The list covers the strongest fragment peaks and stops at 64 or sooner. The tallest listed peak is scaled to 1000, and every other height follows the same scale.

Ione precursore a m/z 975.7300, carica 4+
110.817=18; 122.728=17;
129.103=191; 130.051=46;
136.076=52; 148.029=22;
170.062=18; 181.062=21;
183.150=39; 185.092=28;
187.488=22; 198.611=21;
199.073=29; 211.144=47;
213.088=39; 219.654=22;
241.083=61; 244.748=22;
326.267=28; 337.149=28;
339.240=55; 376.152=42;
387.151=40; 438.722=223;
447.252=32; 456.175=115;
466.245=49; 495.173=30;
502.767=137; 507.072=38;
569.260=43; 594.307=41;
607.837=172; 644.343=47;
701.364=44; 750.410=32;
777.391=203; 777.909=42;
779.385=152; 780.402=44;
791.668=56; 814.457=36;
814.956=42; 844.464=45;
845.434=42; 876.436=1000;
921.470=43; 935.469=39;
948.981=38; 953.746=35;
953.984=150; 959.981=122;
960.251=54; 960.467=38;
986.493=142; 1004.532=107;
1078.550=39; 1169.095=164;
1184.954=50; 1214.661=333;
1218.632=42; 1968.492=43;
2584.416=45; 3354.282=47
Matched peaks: {"136.076": "Imm-Y", "183.150": "int(PI-CO)", "199.073": "b2-H2O", "211.144": "int(PI)", "339.240": "int(PIK)", "438.722": "y8++", "466.245": "y4", "495.173": "int(YDDT)", "502.767": "y9++", "594.307": "y5", "607.837": "y11++", "750.410": "y13++", "779.385": "y7", "814.457": "y14++", "814.956": "y14++ isotope", "876.436": "y8", "953.984": "y33++++", "1004.532": "y9", "1078.550": "y19-H2O++", "1169.095": "y20++", "1214.661": "y11", "1218.632": "y21++"}
Candidate peptides:
1. SEQSIC(cam)QARASVM(ox)VYDDTSKKWVPIKPGQQGFSR (0.90)
Modified residues: carbamidomethylation on C6 and oxidation on M13
Calculated monoisotopic mass: 3898.9094 Da
Precursor mass error: -4.8 ppm
Backbone bonds with an ion: 11 of 33
Precursor neutral mass: 3898.891 Da

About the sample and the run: Sample species: Homo sapiens. Proteins were digested with trypsin. Method used for fragmentation: HCD.